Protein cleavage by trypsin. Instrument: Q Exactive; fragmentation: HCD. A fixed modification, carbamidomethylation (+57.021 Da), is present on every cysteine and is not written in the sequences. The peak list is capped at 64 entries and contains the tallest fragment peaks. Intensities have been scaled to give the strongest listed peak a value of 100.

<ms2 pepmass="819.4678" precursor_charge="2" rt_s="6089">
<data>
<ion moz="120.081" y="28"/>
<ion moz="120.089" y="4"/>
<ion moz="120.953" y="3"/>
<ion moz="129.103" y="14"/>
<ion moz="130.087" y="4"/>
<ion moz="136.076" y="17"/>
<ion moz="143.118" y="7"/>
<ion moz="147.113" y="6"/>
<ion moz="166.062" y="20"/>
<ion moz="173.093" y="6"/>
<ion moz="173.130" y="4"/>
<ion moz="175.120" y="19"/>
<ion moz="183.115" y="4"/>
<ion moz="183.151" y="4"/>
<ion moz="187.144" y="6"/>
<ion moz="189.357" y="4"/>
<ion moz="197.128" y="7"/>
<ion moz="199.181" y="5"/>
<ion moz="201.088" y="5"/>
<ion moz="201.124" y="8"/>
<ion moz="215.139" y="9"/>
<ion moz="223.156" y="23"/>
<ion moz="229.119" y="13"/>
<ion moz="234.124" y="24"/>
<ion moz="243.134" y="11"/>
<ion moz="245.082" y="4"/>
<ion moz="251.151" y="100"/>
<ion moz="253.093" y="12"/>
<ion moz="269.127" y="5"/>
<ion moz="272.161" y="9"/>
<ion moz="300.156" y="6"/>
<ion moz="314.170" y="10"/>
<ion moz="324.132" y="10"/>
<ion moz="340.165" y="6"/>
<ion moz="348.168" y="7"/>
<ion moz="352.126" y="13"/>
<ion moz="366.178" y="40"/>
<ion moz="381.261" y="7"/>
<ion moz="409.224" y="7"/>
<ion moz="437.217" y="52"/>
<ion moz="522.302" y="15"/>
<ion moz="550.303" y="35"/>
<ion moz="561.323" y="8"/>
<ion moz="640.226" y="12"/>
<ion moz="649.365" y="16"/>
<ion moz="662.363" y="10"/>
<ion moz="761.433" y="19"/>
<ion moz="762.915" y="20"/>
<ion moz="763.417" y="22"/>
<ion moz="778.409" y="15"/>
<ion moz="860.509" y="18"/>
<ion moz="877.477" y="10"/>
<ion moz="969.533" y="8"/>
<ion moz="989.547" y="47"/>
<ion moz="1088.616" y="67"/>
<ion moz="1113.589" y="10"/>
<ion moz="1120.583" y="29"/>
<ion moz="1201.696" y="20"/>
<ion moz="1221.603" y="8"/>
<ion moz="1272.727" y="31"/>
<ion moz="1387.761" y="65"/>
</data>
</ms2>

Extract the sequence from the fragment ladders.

The precursor m/z of 819.4678 at charge 2+ translates to a neutral mass of 1636.921 Da.

y ladder, read from the C-terminal end, beginning with water plus a proton (19.018):
y1 175.120: +156.102 = R
y? 561.323: +386.203 = a gap, not read here
y? 662.363: +101.040 = T
y? 761.433: +99.070 = V
y? 860.509: +99.076 = V
y? 989.547: +129.038 = E
y? 1088.616: +99.069 = V
y? 1201.696: +113.080 = L/I
y? 1272.727: +71.031 = A
y? 1387.761: +115.034 = D
Mass difference, last y ion to MH+: 250.17 = a gap, not read here

b ladder, starting at 1.007 for a proton, read from the N-terminus:
b2 251.151: +250.144 = possibly H + L/I
b3 366.178: +115.027 = D
b4 437.217: +71.039 = A
b5 550.303: +113.086 = L/I
b6 649.365: +99.062 = V
b7 778.409: +129.044 = E
b8 877.477: +99.068 = V

From these steps alone: [gap 250.144]DALVEVVT[gap 386.203]R. L = Leu or Ile.

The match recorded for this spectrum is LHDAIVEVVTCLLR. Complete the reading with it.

LH accounts for the 250.144 gap (calc. 250.143).
C(cam)LL accounts for the 386.203 gap (calc. 386.199).
Total: 1636.897 Da calculated, 1636.921 Da from the precursor.

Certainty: firm, 99%
Peak assignments: int(VT-CO) 173.130; y1 175.120; int(VT-H2O) 183.115; int(VT) 201.124; a2 223.156; int(VE) 229.119; b2 251.151; int(HD) 253.093; int(DAI) 300.156; int(HDA) 324.132; b3-H2O 348.168; b3 366.178; b4 437.217; a5 522.302; b5 550.303; y4 561.323; b6 649.365; y5 662.363; y6 761.433; y13^2+ 762.915; y13^2+ 13C 763.417; b7 778.409; y7 860.509; b8 877.477; y8 989.547; y9 1088.616; y10 1201.696; y11 1272.727; y12 1387.761